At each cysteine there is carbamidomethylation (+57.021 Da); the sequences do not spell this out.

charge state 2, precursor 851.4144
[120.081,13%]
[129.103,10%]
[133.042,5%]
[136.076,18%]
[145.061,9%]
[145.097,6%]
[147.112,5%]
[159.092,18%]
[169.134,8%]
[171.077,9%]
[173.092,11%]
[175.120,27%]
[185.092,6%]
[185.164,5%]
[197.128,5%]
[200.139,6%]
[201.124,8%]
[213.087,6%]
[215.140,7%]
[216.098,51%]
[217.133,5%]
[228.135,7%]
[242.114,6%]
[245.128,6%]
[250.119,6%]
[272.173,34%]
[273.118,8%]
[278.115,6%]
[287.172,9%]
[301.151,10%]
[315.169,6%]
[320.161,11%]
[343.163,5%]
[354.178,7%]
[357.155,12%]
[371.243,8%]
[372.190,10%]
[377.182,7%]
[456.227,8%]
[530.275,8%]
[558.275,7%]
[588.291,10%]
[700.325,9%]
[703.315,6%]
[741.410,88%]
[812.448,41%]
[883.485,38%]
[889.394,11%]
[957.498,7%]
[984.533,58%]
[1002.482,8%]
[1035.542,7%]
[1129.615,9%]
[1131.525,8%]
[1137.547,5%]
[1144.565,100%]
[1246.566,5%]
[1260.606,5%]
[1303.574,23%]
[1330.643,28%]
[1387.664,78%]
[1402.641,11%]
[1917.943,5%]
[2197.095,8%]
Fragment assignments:
175.120: y1 +R
272.173: y2 +P
371.243: y3 +V
741.410: y6 +PCL
812.448: y7 +A
883.485: y8 +A
984.533: y9 +T
1144.565: y10 +C
1330.643: y11 +W
1387.664: y12 +G
145.061: b2 +SG
216.098: b3 +A
315.169: b4 +V
372.190: b5 +G
354.178: b5-H2O
287.172: a4
145.097: internal-TA-CO
169.134: internal-VP-CO
173.092: internal-TA
197.128: internal-VP
228.135: internal-GAV
133.042: imm(C(cam))
159.092: imm(W)
Potential peptides:
#1 SGAVGWCTAAPCLVPR: almost certain
Modified residues: only the fixed ones
Theoretical neutral mass: 1700.8127 Da
Intensity explained: 66%
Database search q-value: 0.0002
Protein: 4-hydroxy-tetrahydrodipicolinate synthase (dapA1, A0ABY3YRZ6)
Measured neutral mass: 1700.814 Da

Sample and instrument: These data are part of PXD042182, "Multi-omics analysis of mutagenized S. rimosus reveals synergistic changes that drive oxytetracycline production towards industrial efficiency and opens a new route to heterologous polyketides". Species of origin: Streptomyces rimosus subsp. rimosus. Enzyme: trypsin. Data were collected on Q Exactive HF. The software merged each recognised isotope cluster into one peak at charge 1.